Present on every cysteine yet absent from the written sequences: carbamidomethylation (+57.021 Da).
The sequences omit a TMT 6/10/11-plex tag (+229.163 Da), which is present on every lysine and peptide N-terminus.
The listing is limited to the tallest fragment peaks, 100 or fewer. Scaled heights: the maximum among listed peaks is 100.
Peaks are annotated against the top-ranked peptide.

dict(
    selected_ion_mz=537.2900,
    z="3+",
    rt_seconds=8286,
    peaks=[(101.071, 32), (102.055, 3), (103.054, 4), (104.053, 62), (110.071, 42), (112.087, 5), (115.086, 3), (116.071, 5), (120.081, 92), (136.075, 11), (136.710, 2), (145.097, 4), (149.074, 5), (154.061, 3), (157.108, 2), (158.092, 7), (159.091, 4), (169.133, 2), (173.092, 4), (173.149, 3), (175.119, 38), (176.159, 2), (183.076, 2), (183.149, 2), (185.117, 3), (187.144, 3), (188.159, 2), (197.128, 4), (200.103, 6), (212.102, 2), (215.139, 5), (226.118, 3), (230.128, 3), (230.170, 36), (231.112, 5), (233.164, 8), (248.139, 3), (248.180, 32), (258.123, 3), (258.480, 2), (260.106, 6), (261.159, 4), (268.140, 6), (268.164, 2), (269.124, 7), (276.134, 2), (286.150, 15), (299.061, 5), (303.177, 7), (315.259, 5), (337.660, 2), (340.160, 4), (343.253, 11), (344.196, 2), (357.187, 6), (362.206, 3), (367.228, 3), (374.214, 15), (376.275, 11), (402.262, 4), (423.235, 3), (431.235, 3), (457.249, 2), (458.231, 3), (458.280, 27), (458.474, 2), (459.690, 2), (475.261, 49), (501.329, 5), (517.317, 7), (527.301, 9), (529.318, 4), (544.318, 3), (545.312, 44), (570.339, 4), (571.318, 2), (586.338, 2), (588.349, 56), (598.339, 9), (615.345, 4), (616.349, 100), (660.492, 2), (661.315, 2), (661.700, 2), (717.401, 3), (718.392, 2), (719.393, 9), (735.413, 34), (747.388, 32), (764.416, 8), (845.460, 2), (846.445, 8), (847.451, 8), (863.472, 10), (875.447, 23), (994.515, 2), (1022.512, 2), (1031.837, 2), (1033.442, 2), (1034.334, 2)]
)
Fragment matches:
- 101.071: imm(Q)
- 104.053: imm(M)
- 112.087: imm(R-NH3)
- 120.081: imm(F)
- 145.097: TA-CO internal
- 157.108: y1-H2O
- 158.092: y1-NH3
- 173.092: TA internal
- 175.119: y1
- 187.144: LT-CO internal
- 197.128: LT-H2O internal
- 200.103: AQ internal
- 215.139: LT internal
- 230.170: tag ion
- 233.164: FL-CO internal
- 248.139: QF-CO internal
- 260.106: MQ internal
- 261.159: FL internal
- 276.134: QF internal
- 286.150: y2-NH3
- 303.177: y2
- 315.259: a1
- 343.253: b1
- 344.196: FLT-H2O internal
- 357.187: y3-NH3
- 362.206: FLT internal
- 374.214: y3
- 423.235: y7-H2O++
- 457.249: y4-H2O
- 458.231: y4-NH3
- 458.280: b2
- 475.261: y4
- 517.317: a3
- 527.301: b3-H2O
- 545.312: b3
- 570.339: y5-H2O
- 571.318: y5-NH3
- 588.349: y5
- 598.339: b4-H2O
- 616.349: b4
- 717.401: y6-H2O
- 718.392: y6-NH3
- 719.393: a5
- 735.413: y6
- 747.388: b5
- 845.460: y7-H2O
- 846.445: y7-NH3
- 847.451: a6
- 863.472: y7
- 875.447: b6
- 994.515: y8
- 1022.512: b7
Rank 1: LDSAMQFLTAQR
Assignment confidence: 99%
Also possible: none
Mass error: -0.9 ppm; Observed mass: 1608.848 Da; Order taken from the database: none

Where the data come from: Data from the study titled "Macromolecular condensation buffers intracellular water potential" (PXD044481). Sample organism: Mus musculus. Experimental condition: material: primary lung fibroblasts; tmt channels: control, hypoosmotic, hyperosmotic, low temperature, high temperature (duplicates) mixed in one run. Proteolysis was carried out with trypsin. The instrument in this experiment was Q Exactive; ions were fragmented by HCD.